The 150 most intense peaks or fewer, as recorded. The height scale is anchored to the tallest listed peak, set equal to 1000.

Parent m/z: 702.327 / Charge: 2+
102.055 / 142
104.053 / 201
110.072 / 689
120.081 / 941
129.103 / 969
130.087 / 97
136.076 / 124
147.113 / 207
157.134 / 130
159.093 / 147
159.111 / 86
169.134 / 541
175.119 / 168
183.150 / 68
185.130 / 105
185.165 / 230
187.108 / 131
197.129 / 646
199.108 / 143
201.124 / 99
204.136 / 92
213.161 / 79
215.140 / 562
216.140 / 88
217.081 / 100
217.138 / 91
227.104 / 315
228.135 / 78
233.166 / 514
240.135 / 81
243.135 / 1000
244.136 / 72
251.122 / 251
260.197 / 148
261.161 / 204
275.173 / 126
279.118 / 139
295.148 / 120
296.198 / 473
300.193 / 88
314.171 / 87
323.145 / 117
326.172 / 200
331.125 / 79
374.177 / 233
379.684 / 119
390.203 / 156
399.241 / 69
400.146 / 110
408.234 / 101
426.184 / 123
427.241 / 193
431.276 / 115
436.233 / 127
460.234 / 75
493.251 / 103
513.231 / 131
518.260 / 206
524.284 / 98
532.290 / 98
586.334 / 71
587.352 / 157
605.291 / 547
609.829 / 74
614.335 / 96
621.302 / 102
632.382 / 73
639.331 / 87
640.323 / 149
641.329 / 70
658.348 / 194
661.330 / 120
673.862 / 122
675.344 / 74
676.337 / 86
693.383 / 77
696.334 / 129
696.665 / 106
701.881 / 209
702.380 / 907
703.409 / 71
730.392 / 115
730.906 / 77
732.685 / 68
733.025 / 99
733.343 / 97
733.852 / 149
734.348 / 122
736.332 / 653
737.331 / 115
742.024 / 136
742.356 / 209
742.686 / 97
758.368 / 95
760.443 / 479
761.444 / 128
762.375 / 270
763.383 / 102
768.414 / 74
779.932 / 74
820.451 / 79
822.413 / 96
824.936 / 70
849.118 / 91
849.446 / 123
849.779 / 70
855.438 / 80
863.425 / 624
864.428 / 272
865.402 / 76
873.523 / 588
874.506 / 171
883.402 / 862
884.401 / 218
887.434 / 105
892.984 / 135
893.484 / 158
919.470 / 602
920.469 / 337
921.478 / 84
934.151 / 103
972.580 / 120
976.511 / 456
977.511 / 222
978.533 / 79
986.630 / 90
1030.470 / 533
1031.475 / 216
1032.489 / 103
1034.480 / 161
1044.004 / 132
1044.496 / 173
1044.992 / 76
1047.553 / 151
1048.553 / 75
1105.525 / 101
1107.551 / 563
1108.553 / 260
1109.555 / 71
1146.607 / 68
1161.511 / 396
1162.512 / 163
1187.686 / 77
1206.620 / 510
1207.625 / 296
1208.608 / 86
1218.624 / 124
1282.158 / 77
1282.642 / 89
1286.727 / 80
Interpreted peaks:
102.055 Imm-E
104.053 Imm-M
120.081 Imm-F
129.103 y1-H2O+
130.087 y1-NH3+
147.113 y1+
187.108 y2-NH3+
204.136 y2+
215.140 a2+
243.135 b2+
244.136 b2+ 13C
251.122 y6-NH3++
275.173 y3+
331.125 SGAD internal
374.177 b3+
390.203 y4+
426.184 MFF internal
518.260 y6+
605.291 y7+
736.332 y8+
737.331 y8+ 13C
883.402 y9+
884.401 y9+ 13C
1030.470 y10+
1031.475 y10+ 13C
1161.511 y11+
1162.512 y11+ 13C
Call: LEMFFMSGADAGK, 0.99
PTMs: none | Elemental formula: C62H94N14O19S2 | Calculated monoisotopic mass: 1402.6261 Da | Bond coverage: 10 of 12 | Species: Methanococcus maripaludis | Measured neutral mass: 1402.639 Da | Residues whose order the peaks leave open: L1-E2, G8-A9

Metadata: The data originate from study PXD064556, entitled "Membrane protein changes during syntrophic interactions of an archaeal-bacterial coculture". Organisms in this study: Nitratidesulfovibrio vulgaris str. Hildenborough and Methanococcus maripaludis S2. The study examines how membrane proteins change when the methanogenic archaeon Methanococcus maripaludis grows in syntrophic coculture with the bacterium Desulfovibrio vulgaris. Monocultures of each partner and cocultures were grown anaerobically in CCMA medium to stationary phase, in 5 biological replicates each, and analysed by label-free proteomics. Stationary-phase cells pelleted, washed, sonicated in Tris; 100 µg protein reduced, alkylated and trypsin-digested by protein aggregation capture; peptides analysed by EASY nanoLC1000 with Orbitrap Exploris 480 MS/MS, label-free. Experimental condition: material: whole cells; medium: CCMA medium, anaerobic, 37 °C; time: stationary phase. Cleavage enzyme: trypsin. Data were collected with HCD fragmentation on Orbitrap Exploris 480.